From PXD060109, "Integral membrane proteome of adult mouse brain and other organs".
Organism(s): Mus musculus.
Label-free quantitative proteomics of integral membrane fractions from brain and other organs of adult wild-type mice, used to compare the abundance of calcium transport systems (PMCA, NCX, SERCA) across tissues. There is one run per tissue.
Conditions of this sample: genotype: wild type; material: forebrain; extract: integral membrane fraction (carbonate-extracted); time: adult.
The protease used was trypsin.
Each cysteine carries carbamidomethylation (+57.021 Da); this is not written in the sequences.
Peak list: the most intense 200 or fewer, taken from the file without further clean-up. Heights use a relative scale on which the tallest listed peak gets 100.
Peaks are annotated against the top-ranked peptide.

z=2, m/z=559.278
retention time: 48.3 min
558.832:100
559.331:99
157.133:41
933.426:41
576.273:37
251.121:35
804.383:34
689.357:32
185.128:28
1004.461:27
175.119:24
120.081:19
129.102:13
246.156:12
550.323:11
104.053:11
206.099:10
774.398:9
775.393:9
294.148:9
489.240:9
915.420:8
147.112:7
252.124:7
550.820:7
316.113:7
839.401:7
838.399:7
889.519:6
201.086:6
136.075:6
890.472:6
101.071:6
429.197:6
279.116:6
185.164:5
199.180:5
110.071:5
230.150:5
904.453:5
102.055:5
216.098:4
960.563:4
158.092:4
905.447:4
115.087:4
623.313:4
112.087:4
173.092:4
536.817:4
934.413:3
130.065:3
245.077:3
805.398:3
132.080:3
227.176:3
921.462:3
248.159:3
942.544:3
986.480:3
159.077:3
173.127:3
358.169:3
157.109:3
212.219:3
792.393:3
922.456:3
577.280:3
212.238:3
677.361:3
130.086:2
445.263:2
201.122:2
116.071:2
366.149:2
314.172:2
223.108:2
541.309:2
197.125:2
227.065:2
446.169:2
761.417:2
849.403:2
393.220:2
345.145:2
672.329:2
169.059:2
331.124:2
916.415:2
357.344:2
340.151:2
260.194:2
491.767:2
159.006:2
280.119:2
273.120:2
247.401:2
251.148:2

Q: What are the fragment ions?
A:
157.133,a2
933.426,y8
576.273,y5
804.383,y7
689.357,y6
185.128,b2
1004.461,y9
175.119,y1
246.156,y2
489.240,y4
915.420,y8-H2O
316.113,internal AED
201.086,internal AE
429.197,b4
102.055,imm E
158.092,y1-NH3
112.087,imm R-NH3
173.092,internal AE-CO
245.077,internal ED
173.127,internal LS-CO
358.169,y3-NH3
157.109,y1-H2O
577.280,y5 M+1
201.122,internal LS
314.172,b3
227.065,internal ED-H2O
672.329,y6-NH3
331.124,internal SNE
916.415,y8-H2O M+1

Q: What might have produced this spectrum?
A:
  LAEDLSNEAR | almost certain, 99%

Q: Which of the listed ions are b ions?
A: b2, b3 and b4.

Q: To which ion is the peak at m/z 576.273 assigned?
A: The ion y5 gives the peak at m/z 576.273; it corresponds to the last 5 residues (SNEAR), charge 1+.